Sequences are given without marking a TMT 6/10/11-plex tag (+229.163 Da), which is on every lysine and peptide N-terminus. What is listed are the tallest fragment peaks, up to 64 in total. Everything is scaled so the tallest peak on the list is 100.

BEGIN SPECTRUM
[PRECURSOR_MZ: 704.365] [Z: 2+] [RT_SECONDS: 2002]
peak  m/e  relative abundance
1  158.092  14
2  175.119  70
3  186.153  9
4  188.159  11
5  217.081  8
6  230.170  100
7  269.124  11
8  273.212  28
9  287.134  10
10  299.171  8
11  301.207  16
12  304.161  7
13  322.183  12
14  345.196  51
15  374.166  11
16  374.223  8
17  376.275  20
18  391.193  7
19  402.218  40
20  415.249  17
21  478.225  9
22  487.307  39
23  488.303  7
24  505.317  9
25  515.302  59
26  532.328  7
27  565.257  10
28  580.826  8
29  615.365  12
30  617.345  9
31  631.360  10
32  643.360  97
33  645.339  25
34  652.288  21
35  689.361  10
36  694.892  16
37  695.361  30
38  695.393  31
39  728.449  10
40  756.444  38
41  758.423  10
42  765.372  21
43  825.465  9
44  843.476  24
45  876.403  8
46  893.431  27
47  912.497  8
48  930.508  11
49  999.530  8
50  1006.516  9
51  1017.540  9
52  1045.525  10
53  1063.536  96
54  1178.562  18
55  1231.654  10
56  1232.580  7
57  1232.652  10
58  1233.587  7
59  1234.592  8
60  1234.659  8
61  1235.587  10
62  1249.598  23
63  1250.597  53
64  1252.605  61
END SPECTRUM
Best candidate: DGIQLSSSSER [secure]
Modifications: only the fixed ones
Calculated monoisotopic mass: 1406.7204 Da
From protein: Stretchin-Mlck, isoform U (Strn-Mlck, A0A0B4KG35)
Position in protein: 6358-6368
Organism: Drosophila melanogaster
Labelled peaks:
158.092 y1-NH3+
175.119 y1+
217.081 int. SE
230.170 tag ion
287.134 y2-NH3+
299.171 int. GIQ
304.161 y2+
345.196 b1+
374.166 y3-NH3+
374.223 a2+
391.193 y3+
402.218 b2+
478.225 y4+
487.307 a3+
515.302 b3+
565.257 y5+
615.365 a4+
643.360 b4+
652.288 y6+
695.361 precursor-H2O++
728.449 a5+
756.444 b5+
765.372 y7+
825.465 b6-H2O+
843.476 b6+
876.403 y8-NH3+
893.431 y8+
912.497 b7-H2O+
930.508 b7+
999.530 b8-H2O+
1006.516 y9+
1017.540 b8+
1045.525 y10-H2O+
1063.536 y10+

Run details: In terms of species, the sample is from Drosophila melanogaster. Experimental condition: run type: fraction series; strain: w1118; material: thorax (skeletal muscle), male; mixed conditions: age 1 week and 8 weeks; fraction: 5. The protein sample was treated with trypsin for digestion. The peptide ions were fragmented by HCD; the mass spectrometer was Orbitrap Fusion.